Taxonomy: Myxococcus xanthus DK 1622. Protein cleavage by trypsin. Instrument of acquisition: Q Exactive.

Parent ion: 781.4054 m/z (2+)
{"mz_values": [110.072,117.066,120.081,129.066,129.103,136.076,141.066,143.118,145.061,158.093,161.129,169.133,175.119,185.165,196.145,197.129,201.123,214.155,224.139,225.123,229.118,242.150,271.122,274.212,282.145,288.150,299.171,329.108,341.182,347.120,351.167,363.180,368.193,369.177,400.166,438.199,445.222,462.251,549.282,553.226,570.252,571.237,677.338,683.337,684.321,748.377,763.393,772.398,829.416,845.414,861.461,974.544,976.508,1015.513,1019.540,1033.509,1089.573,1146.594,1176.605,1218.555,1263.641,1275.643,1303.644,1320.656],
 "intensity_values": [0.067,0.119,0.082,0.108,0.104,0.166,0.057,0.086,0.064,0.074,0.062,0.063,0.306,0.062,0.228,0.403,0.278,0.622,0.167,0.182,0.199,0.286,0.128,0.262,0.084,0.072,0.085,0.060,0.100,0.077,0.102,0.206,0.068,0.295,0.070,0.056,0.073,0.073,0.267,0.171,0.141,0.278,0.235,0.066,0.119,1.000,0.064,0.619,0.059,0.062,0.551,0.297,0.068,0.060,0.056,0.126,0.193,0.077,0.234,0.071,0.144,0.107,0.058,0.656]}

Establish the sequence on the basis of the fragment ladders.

Neutral mass 1560.796 Da (precursor m/z 781.4054, 2+).

y-ion ladder, read starting at the C-terminus, from H2O plus a proton (19.018):
y1 175.119: +156.101 = R
y3 363.180: +188.061 = a gap that may be G + M, or S + T (this step gives no order)
y4 462.251: +99.071 = V
y5 549.282: +87.031 = S
y6 677.338: +128.056 = Q
y7 748.377: +71.039 = A
y8 861.461: +113.084 = L/I
y9 974.544: +113.083 = L/I
y10 1089.573: +115.029 = D
y11 1176.605: +87.032 = S
y12 1263.641: +87.036 = S
y13 1320.656: +57.015 = G
What is left from the last y ion to MH+: 241.15 = a gap that may be L/I + Q (this step gives no order)

b series, reading in from the N-terminus, initial value a proton (1.007):
b2 242.150: +241.143 = a gap that may be L/I + Q (this step gives no order)
b3 299.171: +57.021 = G

These steps get as far as <gap 241.143>GSSDLLAQSV<gap 188.061>R, leaving the gaps open. Any L could be I.

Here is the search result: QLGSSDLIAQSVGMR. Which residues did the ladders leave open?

Gap 241.143 -> QL (241.143)
Gap 188.061 -> GM (188.062)
The peptide's calculated mass is 1560.793 Da.

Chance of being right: 99%
Peaks accounted for: {"117.066": "internal GS-CO", "145.061": "internal GS", "158.093": "y1-NH3", "175.119": "y1", "201.123": "internal DL-CO", "214.155": "a2", "224.139": "b2-H2O", "225.123": "b2-NH3", "229.118": "internal DL", "242.150": "b2", "282.145": "b3-NH3", "288.150": "y2-H2O", "299.171": "b3", "347.120": "internal GSSD", "363.180": "y3", "368.193": "b4-H2O", "369.177": "b4-NH3", "445.222": "y4-NH3", "462.251": "y4", "549.282": "y5", "570.252": "b6-H2O", "571.237": "b6-NH3", "677.338": "y6", "683.337": "b7-H2O", "684.321": "b7-NH3", "748.377": "y7", "772.398": "prec-H2O++", "861.461": "y8", "974.544": "y9", "1089.573": "y10", "1176.605": "y11", "1263.641": "y12", "1320.656": "y13"}